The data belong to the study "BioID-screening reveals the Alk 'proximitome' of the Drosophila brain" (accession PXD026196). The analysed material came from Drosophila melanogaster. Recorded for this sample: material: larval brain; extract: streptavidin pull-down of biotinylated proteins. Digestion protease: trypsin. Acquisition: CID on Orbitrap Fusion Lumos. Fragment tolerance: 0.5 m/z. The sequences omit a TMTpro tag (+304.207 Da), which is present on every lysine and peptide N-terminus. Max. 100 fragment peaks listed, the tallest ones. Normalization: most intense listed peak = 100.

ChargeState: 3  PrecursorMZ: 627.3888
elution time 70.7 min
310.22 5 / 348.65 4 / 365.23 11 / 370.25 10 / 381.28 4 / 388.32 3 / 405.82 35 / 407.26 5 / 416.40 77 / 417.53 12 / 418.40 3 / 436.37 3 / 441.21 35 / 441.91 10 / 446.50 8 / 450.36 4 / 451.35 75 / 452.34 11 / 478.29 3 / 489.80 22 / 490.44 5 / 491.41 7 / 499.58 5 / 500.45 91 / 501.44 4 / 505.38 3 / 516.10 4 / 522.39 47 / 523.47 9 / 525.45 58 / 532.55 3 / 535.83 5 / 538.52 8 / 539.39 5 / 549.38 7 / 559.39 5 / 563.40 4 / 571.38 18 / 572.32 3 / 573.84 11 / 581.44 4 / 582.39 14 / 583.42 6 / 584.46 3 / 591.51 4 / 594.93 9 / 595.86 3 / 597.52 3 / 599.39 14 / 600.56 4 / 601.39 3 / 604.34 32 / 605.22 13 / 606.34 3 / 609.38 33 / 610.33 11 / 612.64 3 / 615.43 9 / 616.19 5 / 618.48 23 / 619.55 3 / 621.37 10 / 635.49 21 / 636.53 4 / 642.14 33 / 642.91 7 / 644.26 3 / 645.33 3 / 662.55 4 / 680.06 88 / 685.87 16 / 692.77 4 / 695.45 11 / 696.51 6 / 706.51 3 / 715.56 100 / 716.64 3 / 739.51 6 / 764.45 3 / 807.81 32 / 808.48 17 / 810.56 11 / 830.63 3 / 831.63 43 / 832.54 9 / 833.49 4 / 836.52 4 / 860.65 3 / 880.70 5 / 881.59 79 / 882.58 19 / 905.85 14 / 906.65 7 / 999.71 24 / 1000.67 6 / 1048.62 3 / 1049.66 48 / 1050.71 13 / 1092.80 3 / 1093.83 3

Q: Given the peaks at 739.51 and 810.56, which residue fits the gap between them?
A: A gap of 71.05 fits alanine (A), residue mass 71.04.

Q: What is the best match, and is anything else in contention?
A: TVYAAAPAPVLAK
Match probability: 99%
Runners-up: -

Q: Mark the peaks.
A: b4^2 (370.25), y5^2 (416.40), b6^2 (441.21), y1 (451.35), y1 13C (452.34), b7^2 (489.80), y7^2 (500.45), y2 (522.39), y2 13C (523.47), b8^2 (525.45), y9^2 (571.38), b9^2 (573.84), y3-17 (618.48), y3-17 13C (619.55), y3 (635.49), y3 13C (636.53), b11^2 (680.06), b12^2 (715.56), b4 (739.51), b5 (810.56), y5 (831.63), y5 13C (832.54), b6 (881.59), b6 13C (882.58), y7 (999.71), y7 13C (1000.67), b8 (1049.66), b8 13C (1050.71)

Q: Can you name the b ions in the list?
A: b4, b5, b6, b7, b8, b9, b11 and b12.

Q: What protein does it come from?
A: MIP24391p (Dmel\CG8541, Q9VS76), residues 113 to 125.

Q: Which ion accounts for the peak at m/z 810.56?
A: The signal at m/z 810.56 is annotated b5: the first 5 residues (TVYAA), charge 1+.

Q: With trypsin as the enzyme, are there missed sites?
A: No missed sites.